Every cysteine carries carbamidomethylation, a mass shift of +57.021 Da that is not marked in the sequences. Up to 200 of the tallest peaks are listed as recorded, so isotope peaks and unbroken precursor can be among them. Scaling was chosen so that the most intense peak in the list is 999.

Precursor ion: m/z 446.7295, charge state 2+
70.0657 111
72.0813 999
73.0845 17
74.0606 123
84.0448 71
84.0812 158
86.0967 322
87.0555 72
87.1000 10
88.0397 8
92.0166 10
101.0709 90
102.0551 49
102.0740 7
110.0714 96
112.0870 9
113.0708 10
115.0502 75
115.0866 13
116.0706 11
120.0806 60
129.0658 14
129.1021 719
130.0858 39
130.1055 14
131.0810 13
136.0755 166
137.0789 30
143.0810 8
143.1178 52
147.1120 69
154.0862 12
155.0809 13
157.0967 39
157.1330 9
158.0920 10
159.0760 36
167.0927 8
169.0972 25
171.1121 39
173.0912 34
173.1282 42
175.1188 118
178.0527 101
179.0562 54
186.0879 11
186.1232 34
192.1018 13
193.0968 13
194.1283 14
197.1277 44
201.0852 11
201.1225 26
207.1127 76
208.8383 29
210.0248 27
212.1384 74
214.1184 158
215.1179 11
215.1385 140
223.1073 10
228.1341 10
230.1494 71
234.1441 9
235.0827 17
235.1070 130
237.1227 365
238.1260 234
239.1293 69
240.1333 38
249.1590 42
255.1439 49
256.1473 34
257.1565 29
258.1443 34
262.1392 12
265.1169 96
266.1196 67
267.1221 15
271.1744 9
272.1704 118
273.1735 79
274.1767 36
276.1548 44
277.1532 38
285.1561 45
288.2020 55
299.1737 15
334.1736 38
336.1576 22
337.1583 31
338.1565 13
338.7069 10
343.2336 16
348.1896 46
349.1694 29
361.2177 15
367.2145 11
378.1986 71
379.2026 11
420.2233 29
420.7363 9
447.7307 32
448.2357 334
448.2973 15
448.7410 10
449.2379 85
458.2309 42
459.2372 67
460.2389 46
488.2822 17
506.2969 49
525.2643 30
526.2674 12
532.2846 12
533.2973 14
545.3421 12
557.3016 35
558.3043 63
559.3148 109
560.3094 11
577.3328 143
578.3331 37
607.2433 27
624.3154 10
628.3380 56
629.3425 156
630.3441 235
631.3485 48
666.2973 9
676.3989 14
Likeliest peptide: TYAVGEPR
ID confidence: very strong
Formula: C39H61N11O13
Error: -0.7 ppm
Backbone bonds with an ion: 5 of 7
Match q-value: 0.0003
From protein: X-Pro dipeptidase (RAM_24805, A0A9R0UA34)
Organism: Amycolatopsis mediterranei
Neutral mass: 891.444 Da
Peaks accounted for: [(72.0813, "immonium V"), (237.1227, "a2"), (136.0755, "immonium Y"), (74.0606, "a1"), (272.1704, "y2"), (175.1188, "y1"), (70.0657, "immonium P"), (265.1169, "b2"), (84.0448, "immonium E-H2O"), (628.3380, "y6"), (102.0551, "immonium E"), (255.1439, "y2-NH3"), (458.2309, "y4"), (334.1736, "internal-YAV"), (557.3016, "y5"), (137.0789, "immonium Y M+1"), (336.1576, "b3"), (73.0845, "immonium V M+1"), (228.1341, "internal-AVG"), (158.0920, "y1-NH3"), (112.0870, "immonium R-NH3")]

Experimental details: Species: Amycolatopsis mediterranei S699. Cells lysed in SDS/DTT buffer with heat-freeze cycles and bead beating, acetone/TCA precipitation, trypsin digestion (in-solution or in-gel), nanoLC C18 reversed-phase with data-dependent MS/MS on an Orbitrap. The sample was digested using trypsin. Instrument: Q Exactive.